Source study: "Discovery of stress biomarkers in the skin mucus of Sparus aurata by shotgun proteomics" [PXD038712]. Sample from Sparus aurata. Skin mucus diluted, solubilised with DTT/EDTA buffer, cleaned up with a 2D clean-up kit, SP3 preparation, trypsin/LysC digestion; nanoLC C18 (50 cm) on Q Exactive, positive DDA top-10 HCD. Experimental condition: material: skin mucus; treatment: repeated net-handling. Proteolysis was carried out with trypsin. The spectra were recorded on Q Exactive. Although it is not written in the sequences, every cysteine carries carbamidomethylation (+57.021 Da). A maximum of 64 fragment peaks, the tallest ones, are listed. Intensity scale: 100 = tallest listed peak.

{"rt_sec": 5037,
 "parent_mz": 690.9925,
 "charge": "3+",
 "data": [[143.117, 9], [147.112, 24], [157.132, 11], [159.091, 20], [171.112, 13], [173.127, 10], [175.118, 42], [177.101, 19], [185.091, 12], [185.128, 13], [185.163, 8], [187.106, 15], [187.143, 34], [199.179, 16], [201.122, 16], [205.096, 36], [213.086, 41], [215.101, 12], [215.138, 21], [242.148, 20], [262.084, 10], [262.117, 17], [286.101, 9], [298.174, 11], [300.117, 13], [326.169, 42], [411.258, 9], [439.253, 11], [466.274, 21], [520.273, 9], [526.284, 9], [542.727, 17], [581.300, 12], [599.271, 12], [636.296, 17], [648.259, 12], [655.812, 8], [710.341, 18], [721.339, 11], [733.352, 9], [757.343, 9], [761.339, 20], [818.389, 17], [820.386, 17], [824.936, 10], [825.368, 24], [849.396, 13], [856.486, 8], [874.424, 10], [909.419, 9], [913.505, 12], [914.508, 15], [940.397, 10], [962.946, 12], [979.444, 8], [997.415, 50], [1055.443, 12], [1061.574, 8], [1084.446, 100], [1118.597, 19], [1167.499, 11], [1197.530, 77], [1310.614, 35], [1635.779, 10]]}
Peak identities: 175.118 (y1+); 466.274 (y3+); 581.300 (y4+); 710.341 (y5+); 825.368 (y6+); 940.397 (y7+); 997.415 (y8+); 1084.446 (y9+); 542.727 (y9++); 1197.530 (y10+); 599.271 (y10++); 1310.614 (y11+); 655.812 (y11++); 1635.779 (y14+); 818.389 (y14++); 205.096 (b2+); 262.117 (b3+); 648.259 (b7+); 761.339 (b8+); 874.424 (b9+); 177.101 (a2+); 173.127 (LS-CO internal); 185.091 (SP internal); 201.122 (LS internal); 213.086 (PD internal); 300.117 (SPD internal); 326.169 (PDI internal); 439.253 (PDII internal)
Leading candidate: FGGSSPDIILSGDDEDYKR (99%)
Formula: C89H135N23O34
Calculated mass: 2069.9542 Da
Intensity explained: 60%
Bonds covered: 14 of 18
Organism: Sparus aurata
Measured neutral mass: 2069.956 Da
Order not fixed by the main ion series: F1-G2, P6-D7, Y17-K18